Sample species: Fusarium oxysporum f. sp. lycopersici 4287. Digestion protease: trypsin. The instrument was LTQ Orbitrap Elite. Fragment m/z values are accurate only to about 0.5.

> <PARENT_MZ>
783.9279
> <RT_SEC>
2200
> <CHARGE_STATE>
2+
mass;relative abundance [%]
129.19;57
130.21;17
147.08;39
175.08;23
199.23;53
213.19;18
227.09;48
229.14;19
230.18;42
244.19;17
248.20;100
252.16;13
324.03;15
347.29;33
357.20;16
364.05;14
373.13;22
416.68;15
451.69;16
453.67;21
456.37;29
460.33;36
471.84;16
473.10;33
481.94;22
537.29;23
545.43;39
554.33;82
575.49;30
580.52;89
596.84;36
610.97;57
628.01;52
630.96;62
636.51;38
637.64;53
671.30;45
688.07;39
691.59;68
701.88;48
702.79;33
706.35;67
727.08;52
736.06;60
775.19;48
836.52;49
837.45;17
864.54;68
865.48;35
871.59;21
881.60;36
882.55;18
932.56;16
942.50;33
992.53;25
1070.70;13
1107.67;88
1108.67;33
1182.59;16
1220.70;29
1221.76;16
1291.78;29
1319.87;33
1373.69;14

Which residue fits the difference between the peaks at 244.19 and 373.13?
It works out to 128.94, which fits glutamate (E) (residue mass 129.04).

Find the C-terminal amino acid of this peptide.
Lysine, i.e. K.

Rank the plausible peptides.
{"SREYTNIKDLVTK": "99%"}

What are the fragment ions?
129.19 is y1-H2O; 147.08 is y1; 244.19 is b2; 248.20 is y2; 347.29 is y3; 373.13 is b3; 460.33 is y4; 575.49 is y5; 610.97 is b10²⁺; 775.19 is precursor-H2O²⁺; 864.54 is b7; 865.48 is b7 13C; 992.53 is b8; 1107.67 is b9; 1108.67 is b9 13C; 1220.70 is b10; 1221.76 is b10 13C; 1291.78 is a11; 1319.87 is b11

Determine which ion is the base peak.
The ion observed at m/z 248.20 is y2. It represents the last 2 residues (TK), charge 1+.

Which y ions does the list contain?
y1, y2, y3, y4 and y5.

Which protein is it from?
ribonuclease T2 (FOXG_12372, A0A0J9VQE0), residues 98 to 110.

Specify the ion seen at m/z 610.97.
You are looking at b10²⁺ at m/z 610.97, which corresponds to the first 10 residues (SREYTNIKDL), charge 2+.